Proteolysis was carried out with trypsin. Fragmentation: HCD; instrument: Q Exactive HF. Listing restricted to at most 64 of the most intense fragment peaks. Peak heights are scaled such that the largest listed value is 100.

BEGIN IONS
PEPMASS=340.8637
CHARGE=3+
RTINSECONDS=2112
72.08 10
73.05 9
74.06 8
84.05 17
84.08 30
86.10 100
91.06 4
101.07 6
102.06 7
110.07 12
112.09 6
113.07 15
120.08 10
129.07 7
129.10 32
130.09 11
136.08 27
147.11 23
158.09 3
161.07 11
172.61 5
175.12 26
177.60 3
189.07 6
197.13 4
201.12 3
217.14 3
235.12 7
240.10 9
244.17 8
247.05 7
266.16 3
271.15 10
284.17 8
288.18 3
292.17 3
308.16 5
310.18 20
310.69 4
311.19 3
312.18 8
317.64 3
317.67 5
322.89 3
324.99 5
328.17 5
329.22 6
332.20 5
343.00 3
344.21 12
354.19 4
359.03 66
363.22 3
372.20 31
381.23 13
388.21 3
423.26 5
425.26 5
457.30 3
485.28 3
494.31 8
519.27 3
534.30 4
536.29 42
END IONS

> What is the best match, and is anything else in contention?
RNTLQ(-17.03)LHR - 90%

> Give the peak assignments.
Imm-T 74.06
Imm-L/I 86.10
Imm-H 110.07
Imm-R-17 112.09
y1-17 158.09
y1 175.12
b3-18(2+) 177.60
b2 271.15
y2 312.18
a3 344.21
b3-18 354.19
b3 372.20
y3 425.26
b4 485.28
y4-17 519.27
y4 536.29

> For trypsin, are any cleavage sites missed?
1, C-terminal to R1.

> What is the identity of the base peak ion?
Ion Imm-L/I is the peak at m/z 86.10: the immonium ion of leucine or isoleucine.

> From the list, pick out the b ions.
b2, b3 and b4.

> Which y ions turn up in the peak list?
y1, y2, y3 and y4.